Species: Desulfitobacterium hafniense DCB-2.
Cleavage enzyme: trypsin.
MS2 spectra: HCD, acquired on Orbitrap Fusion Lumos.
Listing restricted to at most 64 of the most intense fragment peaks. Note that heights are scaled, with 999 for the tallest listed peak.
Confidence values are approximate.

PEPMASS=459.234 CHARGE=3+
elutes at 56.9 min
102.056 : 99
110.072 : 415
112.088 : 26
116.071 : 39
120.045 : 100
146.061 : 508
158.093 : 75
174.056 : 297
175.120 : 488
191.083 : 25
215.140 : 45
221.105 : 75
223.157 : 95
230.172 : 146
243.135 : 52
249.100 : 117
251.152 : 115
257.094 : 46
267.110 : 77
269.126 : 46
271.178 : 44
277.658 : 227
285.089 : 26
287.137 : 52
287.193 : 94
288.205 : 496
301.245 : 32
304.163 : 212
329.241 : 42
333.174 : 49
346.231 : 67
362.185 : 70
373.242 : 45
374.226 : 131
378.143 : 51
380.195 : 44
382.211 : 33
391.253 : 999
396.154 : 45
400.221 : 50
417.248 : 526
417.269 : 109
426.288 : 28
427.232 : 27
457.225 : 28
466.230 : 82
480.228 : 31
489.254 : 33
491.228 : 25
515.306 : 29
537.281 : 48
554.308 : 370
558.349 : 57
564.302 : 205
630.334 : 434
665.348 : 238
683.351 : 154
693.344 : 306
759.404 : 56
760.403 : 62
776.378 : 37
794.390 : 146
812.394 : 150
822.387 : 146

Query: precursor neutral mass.
Mass (neutral) 1374.680 Da, computed as (m/z − 1.00728) × 3.

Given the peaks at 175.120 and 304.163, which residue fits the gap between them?
The peaks are 129.043 apart, matching glutamate (E) with residue mass 129.043.

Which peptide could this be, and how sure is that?
[+229.1629]-GSW[+3.9949]EEHLER, probable

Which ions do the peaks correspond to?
{"y1": 175.120, "y2": 304.163, "y3": 417.248, "y4": 554.308, "y4^2+": 277.658, "y5": 683.351, "y6": 812.394, "b1": 287.193, "b2": 374.226, "b3": 564.302, "b4": 693.344, "b5": 822.387, "b6^2+": 480.228, "y1-17": 158.093, "y2-17": 287.137, "y3-17": 400.221, "y4-17": 537.281, "y5-18^2+": 333.174, "y6-18": 794.390, "a2": 346.231, "a4": 665.348, "internal LE-28": 215.140, "internal HL-28": 223.157, "internal LE": 243.135, "internal EH-18": 249.100, "internal HL": 251.152, "internal EH": 267.110, "internal EHL-18": 362.185, "internal EEH-18": 378.143, "internal EHL": 380.195, "internal EEH": 396.154, "imm(E)": 102.056, "imm(H)": 110.072, "imm(R-17)": 112.088, "tag ion": 230.172}

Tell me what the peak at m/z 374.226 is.
The ion b2 accounts for m/z 374.226: the first 2 residues (GS), charge 1+.